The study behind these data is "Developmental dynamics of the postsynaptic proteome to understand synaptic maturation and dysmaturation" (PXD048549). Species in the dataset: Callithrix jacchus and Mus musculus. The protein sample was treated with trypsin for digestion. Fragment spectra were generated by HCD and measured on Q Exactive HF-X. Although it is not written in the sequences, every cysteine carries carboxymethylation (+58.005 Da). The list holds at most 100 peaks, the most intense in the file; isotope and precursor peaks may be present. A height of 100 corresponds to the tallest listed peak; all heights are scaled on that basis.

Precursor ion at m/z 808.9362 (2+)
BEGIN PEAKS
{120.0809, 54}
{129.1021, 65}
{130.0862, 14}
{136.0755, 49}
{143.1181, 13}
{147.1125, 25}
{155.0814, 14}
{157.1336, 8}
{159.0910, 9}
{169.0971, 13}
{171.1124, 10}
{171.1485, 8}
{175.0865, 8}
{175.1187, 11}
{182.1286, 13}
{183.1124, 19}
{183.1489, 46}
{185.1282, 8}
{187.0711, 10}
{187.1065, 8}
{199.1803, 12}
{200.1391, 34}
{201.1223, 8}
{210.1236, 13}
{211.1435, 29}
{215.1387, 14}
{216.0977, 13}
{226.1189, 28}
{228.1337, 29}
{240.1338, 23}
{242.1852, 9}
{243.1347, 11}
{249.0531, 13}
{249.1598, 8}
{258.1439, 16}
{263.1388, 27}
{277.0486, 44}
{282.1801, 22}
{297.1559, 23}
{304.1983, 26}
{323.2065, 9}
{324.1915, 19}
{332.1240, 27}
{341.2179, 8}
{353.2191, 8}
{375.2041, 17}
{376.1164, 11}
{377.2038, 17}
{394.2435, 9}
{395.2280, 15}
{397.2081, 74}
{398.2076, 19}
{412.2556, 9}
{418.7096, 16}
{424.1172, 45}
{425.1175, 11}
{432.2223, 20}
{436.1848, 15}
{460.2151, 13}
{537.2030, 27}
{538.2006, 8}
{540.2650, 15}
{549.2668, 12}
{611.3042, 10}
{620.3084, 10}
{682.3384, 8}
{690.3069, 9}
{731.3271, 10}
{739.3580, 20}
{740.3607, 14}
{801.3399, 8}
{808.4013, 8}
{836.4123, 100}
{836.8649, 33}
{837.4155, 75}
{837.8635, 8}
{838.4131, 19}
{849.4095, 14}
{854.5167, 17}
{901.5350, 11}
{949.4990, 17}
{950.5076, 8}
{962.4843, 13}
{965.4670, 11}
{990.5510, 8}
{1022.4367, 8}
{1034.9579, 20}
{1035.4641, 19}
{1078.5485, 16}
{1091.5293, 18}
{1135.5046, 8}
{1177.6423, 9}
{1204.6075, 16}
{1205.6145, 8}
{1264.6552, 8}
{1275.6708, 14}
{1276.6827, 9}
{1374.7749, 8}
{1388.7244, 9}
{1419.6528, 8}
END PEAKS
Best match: LPAASVLTDINFPMK - fairly confident, 90% / QVLALELTQALCQK selected as M+1 - doubtful, 5%
Modifications: none
Molecular formula: C74H121N17O21S
Calculated mass: 1615.8644 Da
Precursor mass error: -4.0 ppm
Intensity explained: 18%
Bond coverage: 7 of 14
Residues the ladder does not order: L1-P2, S5-V6, T8-F12, P13-M14
Fragment matches, assuming the first:
120.0809,immonium F
129.1021,y1-H2O
130.0862,y1-NH3
147.1125,y1
183.1489,a2
211.1435,b2
282.1801,b3
353.2191,b4
375.2041,y3
965.4670,y8
1078.5485,y9
1264.6552,y11
1388.7244,y13-H2O
Likely also present: DCFIIYQGHHGDVGAPIADVILPGAAYTEK/4 at m/z 807.90, with b2 277.0486, y3 377.2038, b3 424.1172, b4 537.2030, y4 540.2650, y5 611.3042, y6 682.3384, y7 739.3580, y8 836.4123, y9 949.4990